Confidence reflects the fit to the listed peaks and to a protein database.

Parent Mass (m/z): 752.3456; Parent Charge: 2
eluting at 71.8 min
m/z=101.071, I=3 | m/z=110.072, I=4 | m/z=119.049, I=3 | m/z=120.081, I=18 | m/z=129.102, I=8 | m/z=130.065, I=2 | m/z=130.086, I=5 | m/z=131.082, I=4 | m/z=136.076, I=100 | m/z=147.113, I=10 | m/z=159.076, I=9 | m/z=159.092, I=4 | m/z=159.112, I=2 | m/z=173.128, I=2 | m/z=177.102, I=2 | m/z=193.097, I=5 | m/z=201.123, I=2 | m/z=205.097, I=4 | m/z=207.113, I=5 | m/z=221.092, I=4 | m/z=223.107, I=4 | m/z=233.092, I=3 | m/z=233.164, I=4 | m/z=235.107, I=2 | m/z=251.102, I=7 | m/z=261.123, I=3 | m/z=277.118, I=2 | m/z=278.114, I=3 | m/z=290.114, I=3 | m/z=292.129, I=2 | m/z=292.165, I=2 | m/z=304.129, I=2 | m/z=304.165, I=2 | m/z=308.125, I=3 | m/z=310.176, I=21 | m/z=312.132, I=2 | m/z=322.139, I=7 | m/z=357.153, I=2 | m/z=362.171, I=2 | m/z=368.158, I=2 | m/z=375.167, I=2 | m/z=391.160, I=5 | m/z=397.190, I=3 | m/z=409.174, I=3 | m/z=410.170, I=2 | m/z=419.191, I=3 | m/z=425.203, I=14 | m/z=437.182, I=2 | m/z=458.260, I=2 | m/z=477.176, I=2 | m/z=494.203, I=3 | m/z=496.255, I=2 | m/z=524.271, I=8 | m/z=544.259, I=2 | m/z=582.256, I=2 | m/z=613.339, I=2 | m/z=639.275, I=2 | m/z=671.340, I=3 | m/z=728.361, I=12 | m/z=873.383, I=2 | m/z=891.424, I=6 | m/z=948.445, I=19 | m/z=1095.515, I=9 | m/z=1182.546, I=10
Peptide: TGYSFGYGFVDYK (99%)
Chemical formula: C73H94N14O21
Theoretical neutral mass: 1502.6718 Da
Precursor mass error: +3.2 ppm
Bonds covered: 11 of 12
Protein: Protein sex-lethal (ssx, O76876)
Protein positions: 130-142
Measured neutral mass: 1502.677 Da
Residues the ladder does not order: T1-G2
Explained peaks:
m/z=101.071, I=3 = unknown | m/z=110.072, I=4 = unknown | m/z=119.049, I=3 = unknown | m/z=120.081, I=18 = imm F | m/z=129.102, I=8 = y1-H2O | m/z=130.065, I=2 = unknown | m/z=130.086, I=5 = y1-NH3 | m/z=131.082, I=4 = a2 | m/z=136.076, I=100 = imm Y | m/z=147.113, I=10 = y1 | m/z=159.076, I=9 = b2 | m/z=159.092, I=4 = unknown | m/z=159.112, I=2 = unknown | m/z=173.128, I=2 = unknown | m/z=177.102, I=2 = internal FG-CO | m/z=193.097, I=5 = internal GY-CO | m/z=201.123, I=2 = unknown | m/z=205.097, I=4 = internal FG | m/z=207.113, I=5 = internal SF-CO | m/z=221.092, I=4 = internal GY | m/z=223.107, I=4 = internal YS-CO | m/z=233.092, I=3 = internal YS-H2O | m/z=233.164, I=4 = unknown | m/z=235.107, I=2 = internal SF | m/z=251.102, I=7 = internal YS | m/z=261.123, I=3 = unknown | m/z=277.118, I=2 = unknown | m/z=278.114, I=3 = internal GYG | m/z=290.114, I=3 = internal GYS-H2O | m/z=292.129, I=2 = internal SFG | m/z=292.165, I=2 = y2-H2O | m/z=304.129, I=2 = b3-H2O | m/z=304.165, I=2 = internal GFV | m/z=308.125, I=3 = internal GYS | m/z=310.176, I=21 = y2 | m/z=312.132, I=2 = unknown | m/z=322.139, I=7 = b3 | m/z=357.153, I=2 = unknown | m/z=362.171, I=2 = internal FVD | m/z=368.158, I=2 = internal FGY | m/z=375.167, I=2 = unknown | m/z=391.160, I=5 = b4-H2O | m/z=397.190, I=3 = unknown | m/z=409.174, I=3 = b4 | m/z=410.170, I=2 = unknown | m/z=419.191, I=3 = internal GFVD | m/z=425.203, I=14 = y3 | m/z=437.182, I=2 = unknown | m/z=458.260, I=2 = unknown | m/z=477.176, I=2 = unknown | m/z=494.203, I=3 = unknown | m/z=496.255, I=2 = unknown | m/z=524.271, I=8 = y4 | m/z=544.259, I=2 = unknown | m/z=582.256, I=2 = unknown | m/z=613.339, I=2 = unknown | m/z=639.275, I=2 = unknown | m/z=671.340, I=3 = y5 | m/z=728.361, I=12 = y6 | m/z=873.383, I=2 = unknown | m/z=891.424, I=6 = y7 | m/z=948.445, I=19 = y8 | m/z=1095.515, I=9 = y9 | m/z=1182.546, I=10 = y10

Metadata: The specimen is from Drosophila melanogaster. The protein sample was treated with trypsin for digestion. MS2 spectra: HCD, acquired on Q Exactive.